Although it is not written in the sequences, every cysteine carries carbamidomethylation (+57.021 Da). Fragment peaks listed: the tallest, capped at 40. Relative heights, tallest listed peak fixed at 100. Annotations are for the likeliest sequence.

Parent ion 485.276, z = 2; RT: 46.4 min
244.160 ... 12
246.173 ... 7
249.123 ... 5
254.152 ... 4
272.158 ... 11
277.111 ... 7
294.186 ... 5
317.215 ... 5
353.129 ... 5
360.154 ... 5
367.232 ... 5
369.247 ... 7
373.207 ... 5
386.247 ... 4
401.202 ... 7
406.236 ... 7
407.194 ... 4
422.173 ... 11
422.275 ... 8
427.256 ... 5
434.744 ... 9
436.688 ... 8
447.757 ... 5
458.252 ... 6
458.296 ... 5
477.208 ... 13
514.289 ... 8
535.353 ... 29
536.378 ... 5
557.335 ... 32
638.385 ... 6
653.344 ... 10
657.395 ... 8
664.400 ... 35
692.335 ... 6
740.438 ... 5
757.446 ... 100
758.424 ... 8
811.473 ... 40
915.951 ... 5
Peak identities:
294.186: y2
406.236: y6^2
422.275: y3
447.757: y7-H2O^2
535.353: y4
664.400: y5
811.473: y6
Best hit: GTFEIKFK
ID confidence: 98%
Elemental formula: C47H72N10O12 | Explained intensity: 27% | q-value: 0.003 | From protein: Lipoprotein (BKM63_15170, A0A1J7BQT1) | Location: 116-123 | Measured neutral mass: 968.537 Da | Stretches of unproven order: G1-T2, F7-K8

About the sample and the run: Source organism: Flavobacterium johnsoniae. Conditions of this sample: medium: CYE medium. The digesting enzyme was trypsin. Which instrument? timsTOF Pro.